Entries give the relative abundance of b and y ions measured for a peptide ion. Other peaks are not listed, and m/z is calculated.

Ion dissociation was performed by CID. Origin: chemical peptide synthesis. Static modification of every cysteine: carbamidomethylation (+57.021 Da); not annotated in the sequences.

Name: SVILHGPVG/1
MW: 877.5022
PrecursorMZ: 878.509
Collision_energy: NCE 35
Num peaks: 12
272.160 3 y3
300.192 6 b3
329.182 14 y4
413.276 7 b4
466.241 58 y5
550.335 89 b5
579.325 34 y6
607.356 100 b6
692.409 17 y7
704.409 4 b7
791.477 1 y8
803.477 75 b8

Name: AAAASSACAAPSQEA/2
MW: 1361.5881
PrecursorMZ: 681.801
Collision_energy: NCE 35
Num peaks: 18
285.156 1 b4
347.156 2 y3
372.188 1 b5
459.220 2 b6
530.257 8 b7
531.241 100 y5
602.278 23 y6
673.315 8 y7
690.288 2 b8
761.325 24 b9
832.362 85 b10
833.346 40 y8
904.383 2 y9
991.415 4 y10
1016.447 1 b12
1078.447 3 y11
1144.505 7 b13
1149.484 1 y12

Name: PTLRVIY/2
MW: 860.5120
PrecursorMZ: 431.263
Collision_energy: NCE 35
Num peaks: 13
182.081 35 y1
199.108 13 b2
234.650 3 b4^2+
284.184 21 b5^2+
295.165 8 y2
332.213 6 y5^2+
340.726 100 b6^2+
468.293 6 b4
550.335 8 y4
567.361 30 b5
663.419 49 y5
680.445 73 b6
764.466 26 y6

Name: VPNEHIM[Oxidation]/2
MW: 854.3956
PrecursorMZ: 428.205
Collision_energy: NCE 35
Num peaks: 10
166.053 4 y1
197.128 2 b2
279.137 3 y2
330.145 2 y5^2+
378.671 100 y6^2+
416.196 2 y3
577.273 3 b5
659.282 10 y5
690.357 6 b6
756.334 12 y6

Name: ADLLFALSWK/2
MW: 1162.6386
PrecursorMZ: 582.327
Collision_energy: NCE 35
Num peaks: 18
187.071 1 b2
300.155 30 b3
333.192 34 y2
413.239 26 b4
420.224 30 y3
432.753 2 y7^2+
489.295 28 y8^2+
533.308 15 y4
546.808 2 y9^2+
560.308 22 b5
604.345 32 y5
631.345 9 b6
744.429 26 b7
751.414 100 y6
831.461 32 b8
864.498 33 y7
977.582 9 y8
1017.540 47 b9

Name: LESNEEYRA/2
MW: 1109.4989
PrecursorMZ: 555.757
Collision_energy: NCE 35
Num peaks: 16
243.134 31 b2
246.156 10 y2
330.166 4 b3
409.219 23 y3
434.693 5 y7^2+
444.209 3 b4
499.215 3 y8^2+
511.233 24 b8^2+
538.262 51 y4
573.251 7 b5
667.305 11 y5
702.294 3 b6
781.348 11 y6
865.357 2 b7
868.380 100 y7
997.422 5 y8